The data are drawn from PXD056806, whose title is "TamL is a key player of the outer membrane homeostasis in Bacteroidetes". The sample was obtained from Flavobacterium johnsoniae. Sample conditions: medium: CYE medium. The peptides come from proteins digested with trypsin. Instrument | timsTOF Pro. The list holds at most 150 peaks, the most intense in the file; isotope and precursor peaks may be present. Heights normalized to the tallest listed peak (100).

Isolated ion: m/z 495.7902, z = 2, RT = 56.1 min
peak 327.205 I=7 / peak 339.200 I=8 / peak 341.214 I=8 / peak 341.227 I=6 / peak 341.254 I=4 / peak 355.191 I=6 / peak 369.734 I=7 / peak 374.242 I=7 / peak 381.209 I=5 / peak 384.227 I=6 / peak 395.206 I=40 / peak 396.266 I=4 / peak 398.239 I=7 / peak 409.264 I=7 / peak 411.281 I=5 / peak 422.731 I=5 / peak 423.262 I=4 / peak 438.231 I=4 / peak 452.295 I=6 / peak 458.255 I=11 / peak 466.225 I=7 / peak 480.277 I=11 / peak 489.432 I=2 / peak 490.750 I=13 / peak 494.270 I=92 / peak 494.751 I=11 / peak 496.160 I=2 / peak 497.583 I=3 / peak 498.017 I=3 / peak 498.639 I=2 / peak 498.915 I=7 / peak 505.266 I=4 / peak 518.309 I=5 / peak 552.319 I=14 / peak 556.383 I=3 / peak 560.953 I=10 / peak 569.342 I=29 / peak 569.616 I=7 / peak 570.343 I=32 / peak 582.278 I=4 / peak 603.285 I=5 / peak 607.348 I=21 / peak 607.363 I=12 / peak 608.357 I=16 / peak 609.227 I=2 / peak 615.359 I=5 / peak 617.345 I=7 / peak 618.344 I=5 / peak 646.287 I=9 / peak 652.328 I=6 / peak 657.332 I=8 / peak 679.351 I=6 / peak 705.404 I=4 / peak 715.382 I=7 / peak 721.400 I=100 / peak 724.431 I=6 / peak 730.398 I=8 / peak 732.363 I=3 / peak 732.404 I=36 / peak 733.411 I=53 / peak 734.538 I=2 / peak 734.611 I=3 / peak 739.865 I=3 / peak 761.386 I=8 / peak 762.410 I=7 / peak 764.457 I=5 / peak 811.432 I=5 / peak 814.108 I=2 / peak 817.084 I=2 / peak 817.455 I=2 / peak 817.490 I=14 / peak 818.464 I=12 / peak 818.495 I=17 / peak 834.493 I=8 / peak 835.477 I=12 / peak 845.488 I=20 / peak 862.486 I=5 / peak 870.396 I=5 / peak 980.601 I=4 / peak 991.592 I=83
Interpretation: GVINIVYGR
Estimated confidence: 0.95
Other contenders: none found
Modified residues: none
Elemental formula: C45H75N13O12
Monoisotopic mass: 989.5658 Da
Error: +0.0 ppm
Observed mass: 989.566 Da
Fragment matches:
327.205  VIN internal
384.227  b4+
395.206  y3+
480.277  b5-NH3+
607.363  y5+
721.400  y6+
817.455  y7-NH3+
834.493  y7+
Another precursor seems to contribute: RALLDYLK (2+), giving y3+ 423.262, b5+ 569.342, b6+ 732.404, y6+ 764.457, b7+ 845.488